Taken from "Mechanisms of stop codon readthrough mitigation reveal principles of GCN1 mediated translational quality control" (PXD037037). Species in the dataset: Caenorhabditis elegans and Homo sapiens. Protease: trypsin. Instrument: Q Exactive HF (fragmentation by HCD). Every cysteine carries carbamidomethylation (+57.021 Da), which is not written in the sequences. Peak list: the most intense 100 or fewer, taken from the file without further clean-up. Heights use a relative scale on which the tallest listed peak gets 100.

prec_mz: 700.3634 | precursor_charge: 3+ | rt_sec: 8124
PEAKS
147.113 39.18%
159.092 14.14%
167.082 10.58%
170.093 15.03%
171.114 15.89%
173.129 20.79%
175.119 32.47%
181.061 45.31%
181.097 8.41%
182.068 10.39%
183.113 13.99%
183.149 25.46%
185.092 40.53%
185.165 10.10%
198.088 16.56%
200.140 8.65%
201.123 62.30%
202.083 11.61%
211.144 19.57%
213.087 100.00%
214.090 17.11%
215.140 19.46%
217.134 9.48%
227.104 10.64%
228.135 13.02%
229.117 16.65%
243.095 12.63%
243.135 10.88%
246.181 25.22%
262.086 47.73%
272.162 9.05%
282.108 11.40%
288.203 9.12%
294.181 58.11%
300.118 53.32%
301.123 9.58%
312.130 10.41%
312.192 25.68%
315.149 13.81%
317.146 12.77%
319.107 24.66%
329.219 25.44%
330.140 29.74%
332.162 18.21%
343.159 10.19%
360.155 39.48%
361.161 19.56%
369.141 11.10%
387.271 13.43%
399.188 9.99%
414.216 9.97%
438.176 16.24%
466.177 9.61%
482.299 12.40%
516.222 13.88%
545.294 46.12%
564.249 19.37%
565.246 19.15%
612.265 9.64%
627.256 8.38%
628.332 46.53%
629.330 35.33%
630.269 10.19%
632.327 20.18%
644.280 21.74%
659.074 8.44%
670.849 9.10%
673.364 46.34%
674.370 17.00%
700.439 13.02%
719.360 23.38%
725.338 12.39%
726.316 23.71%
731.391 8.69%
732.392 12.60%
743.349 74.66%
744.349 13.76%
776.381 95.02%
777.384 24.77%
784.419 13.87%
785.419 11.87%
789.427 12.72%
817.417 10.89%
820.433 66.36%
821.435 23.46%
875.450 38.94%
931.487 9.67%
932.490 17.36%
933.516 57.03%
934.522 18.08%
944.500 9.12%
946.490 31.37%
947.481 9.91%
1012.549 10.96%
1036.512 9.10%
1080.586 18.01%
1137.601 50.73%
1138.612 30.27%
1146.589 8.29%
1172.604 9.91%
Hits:
1. NSQWQVPITVAVGSSPSDVK (near certain, 99%)
PTMs: none; Formula: C92H147N25O31; Calculated mass: 2098.0695 Da; From protein: Puromycin-sensitive aminopeptidase (pam-1, Q4TT88); Protein's organism: Caenorhabditis elegans; Neutral mass: 2098.068 Da; Order taken from the database: N1-S2, P7-V10, P16-D18
Annotated peaks: 776.381 (y8), 743.349 (b6), 294.181 (internal-PIT-H2O), 300.118 (internal-PSD), 545.294 (y5), 147.113 (y1), 875.450 (y9), 946.490 (y10), 330.140 (b3), 312.192 (internal-PIT), 246.181 (y2), 777.384 (y8 isotope), 726.316 (b6-NH3), 719.360 (y7), 644.280 (b5), 632.327 (y6), 159.092 (Imm-W), 516.222 (b4), 744.349 (b6 isotope), 228.135 (internal-AVG), 482.299 (internal-PITVA), 725.338 (b6-H2O), 202.083 (b2), 282.108 (internal-PSD-H2O), 312.130 (b3-H2O), 399.188 (internal-PSDV), 414.216 (internal-WQV), 301.123 (internal-PSD isotope), 272.162 (internal-TVA), 627.256 (b5-NH3)